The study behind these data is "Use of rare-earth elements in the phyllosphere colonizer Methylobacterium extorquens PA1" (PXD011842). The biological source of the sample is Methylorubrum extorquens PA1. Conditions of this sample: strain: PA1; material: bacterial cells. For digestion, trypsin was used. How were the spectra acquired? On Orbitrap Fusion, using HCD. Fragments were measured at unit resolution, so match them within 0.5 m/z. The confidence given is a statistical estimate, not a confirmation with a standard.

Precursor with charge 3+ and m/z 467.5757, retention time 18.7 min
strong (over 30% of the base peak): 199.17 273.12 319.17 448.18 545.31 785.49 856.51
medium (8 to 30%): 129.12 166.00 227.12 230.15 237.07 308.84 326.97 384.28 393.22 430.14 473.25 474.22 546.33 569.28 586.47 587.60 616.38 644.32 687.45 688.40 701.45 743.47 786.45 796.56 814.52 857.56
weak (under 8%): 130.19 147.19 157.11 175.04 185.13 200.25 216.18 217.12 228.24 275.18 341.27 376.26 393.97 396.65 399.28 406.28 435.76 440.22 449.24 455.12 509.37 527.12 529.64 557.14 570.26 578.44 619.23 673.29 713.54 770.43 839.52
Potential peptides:
1. LARVETDAPEGSR: 99%
Modifications: none | Formula: C57H97N19O22 | Calculated monoisotopic mass: 1399.7056 Da | Intensity explained: 56% | Backbone bonds with an ion: 8 of 12 | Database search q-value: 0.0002 | Source protein: Beta sliding clamp (BK022_04225, A0A1S1P3S5) | Protein's organism: Methylorubrum extorquens | Residues the ladder does not order: V4-E5, T6-D7, G11-R13
What each peak is: b2 = 185.13; y5²⁺ = 273.12; y6²⁺ = 308.84; y3 = 319.17; b6-H2O²⁺ = 326.97; b3 = 341.27; b7-H2O²⁺ = 384.28; b7²⁺ = 393.22; y4 = 448.18; y4 iso1 = 449.24; y5 = 545.31; y5 iso1 = 546.33; b5 = 569.28; y6 = 616.38; y12²⁺ = 644.32; b7 = 785.49; b7 iso1 = 786.45; b8 = 856.51; b8 iso1 = 857.56